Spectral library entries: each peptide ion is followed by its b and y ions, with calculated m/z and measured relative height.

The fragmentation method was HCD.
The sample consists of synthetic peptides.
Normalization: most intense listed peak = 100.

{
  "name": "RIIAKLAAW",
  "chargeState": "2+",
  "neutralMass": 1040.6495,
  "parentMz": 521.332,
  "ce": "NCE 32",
  "data": [[205.097, 100, "y1"], [270.192, 5, "b2"], [276.134, 82, "y2"], [291.708, 4, "b5^2+"], [347.171, 7, "y3"], [348.250, 18, "b6^2+"], [383.277, 21, "b3"], [383.769, 59, "b7^2+"], [419.287, 56, "b8^2+"], [454.314, 37, "b4"], [460.255, 3, "y4"], [582.409, 65, "b5"], [588.350, 3, "y5"], [659.388, 2, "y6"], [695.493, 43, "b6"], [766.530, 70, "b7"], [772.472, 2, "y7"], [837.567, 35, "b8"], [885.556, 2, "y8"]]
}

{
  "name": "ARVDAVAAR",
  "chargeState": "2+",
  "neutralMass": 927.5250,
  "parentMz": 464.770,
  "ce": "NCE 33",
  "data": [[175.119, 100, "y1"], [228.146, 18, "b2"], [246.156, 4, "y2"], [317.193, 17, "y3"], [327.214, 6, "b3"], [342.195, 4, "b7^2+"], [416.262, 12, "y4"], [429.251, 10, "y8^2+"], [442.241, 62, "b4"], [487.299, 80, "y5"], [513.278, 22, "b5"], [602.326, 61, "y6"], [612.346, 45, "b6"], [683.383, 59, "b7"], [701.394, 80, "y7"], [754.421, 46, "b8"]]
}

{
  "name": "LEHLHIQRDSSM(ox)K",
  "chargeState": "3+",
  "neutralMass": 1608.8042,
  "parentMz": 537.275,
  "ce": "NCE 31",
  "data": [[147.113, 42, "y1"], [243.134, 27, "b2"], [294.148, 4, "y2"], [380.193, 66, "b3"], [434.203, 8, "y7^2+"], [468.212, 9, "y4"], [490.745, 21, "y8^2+"], [493.277, 14, "b4"], [514.293, 5, "b8^2+"], [559.275, 99, "y9^2+"], [571.807, 12, "b9^2+"], [615.323, 5, "b10^2+"], [615.817, 86, "y10^2+"], [630.336, 10, "b5"], [658.839, 14, "b11^2+"], [684.346, 100, "y11^2+"], [732.357, 14, "b12^2+"], [743.420, 3, "b6"], [748.867, 69, "y12^2+"], [867.399, 7, "y7"], [871.478, 2, "b7"], [980.483, 6, "y8"], [1117.542, 8, "y9"]]
}

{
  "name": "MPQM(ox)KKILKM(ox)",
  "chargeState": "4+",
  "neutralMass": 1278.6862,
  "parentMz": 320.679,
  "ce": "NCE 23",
  "data": [[166.053, 2, "y1"], [294.148, 1, "y2"], [324.709, 1, "y5^2+"], [372.221, 1, "b9^3+"], [383.556, 100, "y9^3+"], [407.232, 3, "y3"], [462.274, 1, "y7^2+"], [520.316, 3, "y4"], [526.304, 3, "y8^2+"], [648.411, 1, "y5"]]
}

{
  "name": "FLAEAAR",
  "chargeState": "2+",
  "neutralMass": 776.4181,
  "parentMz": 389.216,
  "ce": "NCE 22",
  "data": [[175.119, 1, "y1"], [246.156, 1, "y2"], [259.140, 1, "y5^2+"], [261.160, 20, "b2"], [315.682, 2, "y6^2+"], [317.193, 6, "y3"], [332.197, 2, "b3"], [446.236, 11, "y4"], [461.239, 1, "b4"], [517.273, 100, "y5"], [630.357, 13, "y6"]]
}

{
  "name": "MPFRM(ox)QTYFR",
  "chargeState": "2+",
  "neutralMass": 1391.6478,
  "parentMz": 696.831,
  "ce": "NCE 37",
  "data": [[175.119, 100, "y1"], [229.101, 13, "b2"], [322.187, 14, "y2"], [376.169, 17, "b3"], [485.251, 25, "y3"], [532.270, 22, "b4"], [586.298, 21, "y4"], [679.305, 7, "b5"], [714.357, 22, "y5"]]
}

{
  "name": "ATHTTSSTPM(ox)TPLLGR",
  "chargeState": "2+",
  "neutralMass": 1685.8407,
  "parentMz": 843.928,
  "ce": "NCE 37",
  "data": [[173.092, 12, "b2"], [175.119, 49, "y1"], [232.140, 32, "y2"], [310.151, 100, "b3"], [345.224, 10, "y3"], [411.199, 52, "b4"], [512.246, 10, "b5"], [555.361, 100, "y5"], [656.409, 18, "y6"], [900.497, 34, "y8"], [1088.577, 22, "y10"], [1175.609, 17, "y11"], [1276.657, 22, "y12"], [1377.704, 18, "y13"]]
}

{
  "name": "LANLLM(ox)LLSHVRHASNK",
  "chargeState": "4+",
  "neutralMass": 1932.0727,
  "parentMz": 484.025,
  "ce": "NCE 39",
  "data": [[147.113, 96, "y1"], [185.128, 100, "b2"], [261.156, 36, "y2"], [299.171, 100, "b3"], [348.188, 54, "y3"], [412.255, 21, "b4"], [419.225, 20, "y4"], [474.760, 32, "y8^2+"], [518.276, 81, "y9^2+"], [556.284, 19, "y5"], [574.818, 72, "y10^2+"], [631.360, 95, "y11^2+"], [689.405, 27, "b12^2+"], [704.878, 53, "y12^2+"], [712.385, 59, "y6"], [761.420, 35, "y13^2+"], [811.453, 47, "y7"], [948.512, 47, "y8"], [1035.544, 77, "y9"], [1148.628, 21, "y10"], [1261.712, 25, "y11"]]
}

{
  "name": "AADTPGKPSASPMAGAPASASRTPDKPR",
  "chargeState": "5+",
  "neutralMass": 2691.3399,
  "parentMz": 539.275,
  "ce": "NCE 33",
  "data": [[143.081, 20, "b2"], [175.119, 3, "y1"], [258.108, 12, "b3"], [272.172, 3, "y2"], [306.677, 1, "y5^2+"], [359.156, 18, "b4"], [372.204, 2, "y10^3+"], [400.267, 31, "y3"], [428.234, 75, "y12^3+"], [435.251, 1, "y7^2+"], [451.913, 2, "y13^3+"], [456.209, 1, "b5"], [478.767, 4, "y8^2+"], [492.243, 4, "b11^2+"], [494.599, 1, "y15^3+"], [514.286, 8, "y9^2+"], [515.294, 1, "y4"], [540.770, 3, "b12^2+"], [557.802, 38, "y10^2+"], [570.630, 12, "y17^3+"], [593.320, 34, "y11^2+"], [599.641, 1, "y18^3+"], [606.290, 2, "b13^2+"], [612.346, 2, "y5"], [623.320, 1, "y19^3+"], [641.325, 1, "b7"], [641.847, 100, "y12^2+"], [670.319, 2, "b15^2+"], [677.365, 5, "y13^2+"], [684.681, 1, "y21^3+"], [705.876, 29, "y14^2+"], [713.394, 1, "y6"], [727.380, 1, "y22^3+"], [738.378, 1, "b8"], [741.395, 30, "y15^2+"], [746.387, 1, "y23^3+"], [778.738, 4, "y24^3+"], [806.915, 9, "y16^2+"], [825.410, 1, "b9"], [855.441, 5, "y17^2+"], [896.447, 1, "b10"], [898.957, 1, "y18^2+"], [912.433, 1, "b21^2+"], [977.992, 1, "y20^2+"], [983.479, 5, "b11"], [1026.518, 2, "y21^2+"]]
}

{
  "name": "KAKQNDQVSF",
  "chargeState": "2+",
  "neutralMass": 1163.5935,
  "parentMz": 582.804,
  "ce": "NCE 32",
  "data": [[166.086, 49, "y1"], [200.139, 14, "b2"], [253.118, 100, "y2"], [328.234, 8, "b3"], [343.185, 10, "b6^2+"], [352.187, 6, "y3"], [407.214, 21, "b7^2+"], [456.293, 7, "b4"], [456.749, 24, "b8^2+"], [480.245, 2, "y4"], [483.238, 5, "y8^2+"], [500.265, 25, "b9^2+"], [570.336, 8, "b5"], [685.363, 25, "b6"], [813.421, 41, "b7"], [912.490, 51, "b8"], [965.469, 6, "y8"], [999.522, 9, "b9"], [1036.506, 5, "y9"]]
}

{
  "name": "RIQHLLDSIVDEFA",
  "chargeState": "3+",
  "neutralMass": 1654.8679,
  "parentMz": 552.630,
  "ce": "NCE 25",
  "data": [[237.123, 19, "y2"], [381.243, 2, "b6^2+"], [398.251, 2, "b3"], [438.756, 2, "b7^2+"], [482.272, 11, "b8^2+"], [538.814, 18, "b9^2+"], [588.348, 18, "b10^2+"], [645.862, 61, "b11^2+"], [648.394, 2, "b5"], [710.383, 100, "b12^2+"], [783.917, 3, "b13^2+"], [1076.621, 3, "b9"]]
}

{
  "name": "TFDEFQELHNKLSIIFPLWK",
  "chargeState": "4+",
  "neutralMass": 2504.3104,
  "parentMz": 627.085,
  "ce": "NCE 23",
  "data": [[147.113, 1, "y1"], [249.123, 20, "b2"], [364.150, 3, "b3"], [402.244, 1, "y6^2+"], [493.193, 1, "b4"], [501.581, 1, "b12^3+"], [543.329, 8, "y4"], [605.981, 3, "b15^3+"], [622.693, 1, "y15^3+"], [671.716, 7, "y16^3+"], [690.397, 6, "y5"], [714.730, 7, "y17^3+"], [748.443, 1, "y12^2+"], [753.072, 100, "y18^3+"], [802.095, 11, "y19^3+"], [803.481, 6, "y6"], [851.925, 1, "b14^2+"], [908.467, 1, "b15^2+"], [916.565, 1, "y7"], [1003.598, 3, "y8"]]
}

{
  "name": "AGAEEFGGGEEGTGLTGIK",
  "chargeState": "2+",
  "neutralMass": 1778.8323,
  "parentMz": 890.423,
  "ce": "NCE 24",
  "data": [[129.066, 3, "b2"], [147.113, 12, "y1"], [200.103, 17, "b3"], [260.197, 4, "y2"], [317.218, 17, "y3"], [329.146, 26, "b4"], [418.266, 23, "y4"], [458.188, 33, "b5"], [605.257, 26, "b6"], [662.278, 9, "b7"], [689.419, 6, "y7"], [726.354, 5, "y15^2+"], [746.441, 27, "y8"], [790.876, 9, "y16^2+"], [875.483, 31, "y9"], [1004.526, 9, "y10"], [1034.406, 7, "b11"], [1061.547, 23, "y11"], [1118.569, 40, "y12"], [1175.590, 100, "y13"], [1322.659, 54, "y14"], [1451.701, 17, "y15"]]
}